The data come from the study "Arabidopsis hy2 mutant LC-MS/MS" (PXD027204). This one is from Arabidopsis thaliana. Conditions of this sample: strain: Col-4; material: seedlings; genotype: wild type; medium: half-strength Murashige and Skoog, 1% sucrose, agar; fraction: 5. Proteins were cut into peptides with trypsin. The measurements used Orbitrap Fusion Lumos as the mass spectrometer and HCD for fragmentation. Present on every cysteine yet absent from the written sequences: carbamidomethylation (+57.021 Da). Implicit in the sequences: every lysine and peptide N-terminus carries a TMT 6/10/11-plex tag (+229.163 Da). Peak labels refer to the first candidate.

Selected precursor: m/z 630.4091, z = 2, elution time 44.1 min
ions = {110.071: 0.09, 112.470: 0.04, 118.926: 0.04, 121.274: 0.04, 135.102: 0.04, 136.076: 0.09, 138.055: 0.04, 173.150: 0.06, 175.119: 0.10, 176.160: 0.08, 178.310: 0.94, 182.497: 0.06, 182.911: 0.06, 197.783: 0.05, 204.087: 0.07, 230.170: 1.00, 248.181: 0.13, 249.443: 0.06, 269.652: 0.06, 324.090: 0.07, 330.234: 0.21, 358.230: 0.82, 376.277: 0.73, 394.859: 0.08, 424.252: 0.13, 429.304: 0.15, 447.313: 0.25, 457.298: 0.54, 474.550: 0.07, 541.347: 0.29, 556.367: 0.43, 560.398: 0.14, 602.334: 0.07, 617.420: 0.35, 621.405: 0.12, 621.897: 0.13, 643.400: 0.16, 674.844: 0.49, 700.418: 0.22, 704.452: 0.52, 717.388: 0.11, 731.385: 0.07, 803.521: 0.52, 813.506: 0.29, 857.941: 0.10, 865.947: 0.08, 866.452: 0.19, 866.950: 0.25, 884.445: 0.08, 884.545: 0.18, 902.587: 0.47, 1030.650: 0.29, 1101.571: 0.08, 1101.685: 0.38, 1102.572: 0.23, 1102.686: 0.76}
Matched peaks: 376.277 [y(1) +K], 447.313 [y(2) +A], 560.398 [y(3) +L], 617.420 [y(4) +G], 704.452 [y(5) +S], 803.521 [y(6) +V], 902.587 [y(7) +V], 358.230 [b(1) +Q], 457.298 [b(2) +V], 556.367 [b(3) +V], 643.400 [b(4) +S], 700.418 [b(5) +G], 813.506 [b(6) +L], 884.545 [b(7) +A], 330.234 [a(1)], 429.304 [a(2)], 621.405 [p-H2O(2+)], 621.897 [p-NH3(2+)], 230.170 [whole tag]
Top hit: QVVSGLAK
Probability correct: 0.99
Modifications: only the fixed ones; Monoisotopic mass: 1258.8015 Da; Mass error: +1.7 ppm; Matched intensity: 55%; Bonds covered: 7 of 7; Order not fixed by the main ion series: none